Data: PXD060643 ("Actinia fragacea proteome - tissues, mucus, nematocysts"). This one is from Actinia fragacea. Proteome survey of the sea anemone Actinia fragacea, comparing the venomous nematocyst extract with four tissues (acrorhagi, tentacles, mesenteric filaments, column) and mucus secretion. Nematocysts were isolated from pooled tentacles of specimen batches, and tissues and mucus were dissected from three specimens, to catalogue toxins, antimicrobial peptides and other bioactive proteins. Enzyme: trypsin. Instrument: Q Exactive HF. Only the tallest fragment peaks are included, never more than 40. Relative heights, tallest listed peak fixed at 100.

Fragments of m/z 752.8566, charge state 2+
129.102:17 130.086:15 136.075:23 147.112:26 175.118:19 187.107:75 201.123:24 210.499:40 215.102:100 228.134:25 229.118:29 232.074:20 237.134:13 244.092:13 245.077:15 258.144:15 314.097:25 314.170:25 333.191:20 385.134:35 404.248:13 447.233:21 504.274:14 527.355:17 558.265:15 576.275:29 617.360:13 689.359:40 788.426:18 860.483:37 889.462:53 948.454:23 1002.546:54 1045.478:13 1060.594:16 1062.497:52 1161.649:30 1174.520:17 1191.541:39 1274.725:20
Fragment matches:
y1 +K: 147.112
y2 +W: 333.191
y3 +N: 447.233
y4 +E: 576.275
y5 +L: 689.359
y6 +V: 788.426
y7 +C[+57.0215]: 948.454
y8 +N: 1062.497
y9 +E: 1191.541
b2 +DV: 215.102
b3 +V: 314.170
y1-H2O: 129.102
y1-NH3: 130.086
y4-H2O: 558.265
y8-NH3: 1045.478
y9-NH3: 1174.520
a2: 187.107
int(VE-CO): 201.123
int(VE): 229.118
int(EN): 244.092
Suggested sequence: DVVENC[+57.0215]VLENWK
Confidence: confident
PTMs: carbamidomethylation on C6; Chemical formula: C65H101N17O22S; Theoretical neutral mass: 1503.7028 Da; Bonds covered: 10 of 11; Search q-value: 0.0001; Protein match: Protein transport protein Sec31A (LOC116289901, A0A6P8HC51); Precursor neutral mass: 1503.699 Da; Order not fixed by the main ion series: D1-V2